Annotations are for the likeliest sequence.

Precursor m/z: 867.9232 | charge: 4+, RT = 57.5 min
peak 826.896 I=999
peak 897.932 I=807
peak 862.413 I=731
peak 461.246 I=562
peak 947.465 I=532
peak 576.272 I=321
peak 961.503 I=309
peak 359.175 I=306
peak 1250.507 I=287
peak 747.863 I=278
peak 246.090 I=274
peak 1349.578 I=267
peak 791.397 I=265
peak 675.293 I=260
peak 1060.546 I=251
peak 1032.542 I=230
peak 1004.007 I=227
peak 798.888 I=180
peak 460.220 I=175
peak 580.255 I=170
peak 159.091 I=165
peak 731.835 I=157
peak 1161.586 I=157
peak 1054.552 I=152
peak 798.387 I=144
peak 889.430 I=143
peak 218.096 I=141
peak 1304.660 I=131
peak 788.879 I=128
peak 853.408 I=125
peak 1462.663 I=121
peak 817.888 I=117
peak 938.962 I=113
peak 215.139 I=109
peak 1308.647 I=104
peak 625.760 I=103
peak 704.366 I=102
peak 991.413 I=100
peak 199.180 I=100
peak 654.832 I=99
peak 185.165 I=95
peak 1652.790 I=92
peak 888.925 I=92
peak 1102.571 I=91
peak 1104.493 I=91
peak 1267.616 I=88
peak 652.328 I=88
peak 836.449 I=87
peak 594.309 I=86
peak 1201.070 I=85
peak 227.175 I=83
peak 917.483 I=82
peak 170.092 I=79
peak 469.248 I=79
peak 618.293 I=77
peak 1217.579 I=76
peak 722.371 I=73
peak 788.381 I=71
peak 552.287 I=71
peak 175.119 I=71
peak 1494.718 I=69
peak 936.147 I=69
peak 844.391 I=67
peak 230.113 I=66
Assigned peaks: y1 +R = 175.12, y4 +GQT = 461.25, y5 +N[Deamidated] = 576.27, y6 +K = 704.37, y7 +S = 791.40, y9 +GI = 961.50, y10 +A = 1032.54, y11 +E = 1161.59, y12 +F = 1308.65, y12++ = 654.83, y14 +GE = 1494.72, y14++ = 747.86, y15++ +T = 798.39, y16 +G = 1652.79, y16++ = 826.90, y17++ +A = 862.41, y18++ +A = 897.93, y19++ +V = 947.47, y20++ +I = 1004.01, y21++ +L = 1060.55, b2 +NM = 246.09, b3 +I = 359.18, b4 +T = 460.22, b6 +GT = 618.29, b12 = 1250.51, b13 +V = 1349.58, b14 +L = 1462.66, y16-H2O++ = 817.89, y17-H2O++ = 853.41, y18-H2O++ = 888.93, y19-NH3++ = 938.96, a2 = 218.10, internal-LI-CO = 199.18, internal-IT = 215.14, internal-LI = 227.18, internal-QT = 230.11, y15++ isotope = 798.89, y18-H2O++ isotope = 889.43
Possible identities:
- NMITGTSQADC[Carbamidomethyl]AVLIVAAGTGEFEAGISKN[Deamidated]GQTR (0.98)
Chemical formula: C144H238N42O53S2 | Intensity explained: 77% | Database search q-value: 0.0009 | Measured neutral mass: 3467.664 Da

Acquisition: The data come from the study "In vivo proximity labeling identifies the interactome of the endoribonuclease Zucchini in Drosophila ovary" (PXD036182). Origin (species): Drosophila melanogaster. Sample conditions: material: ovary; extract: streptavidin-enriched biotinylated peptides. Digested with trypsin. For these measurements the instrument was Orbitrap Eclipse and fragmentation was done by HCD.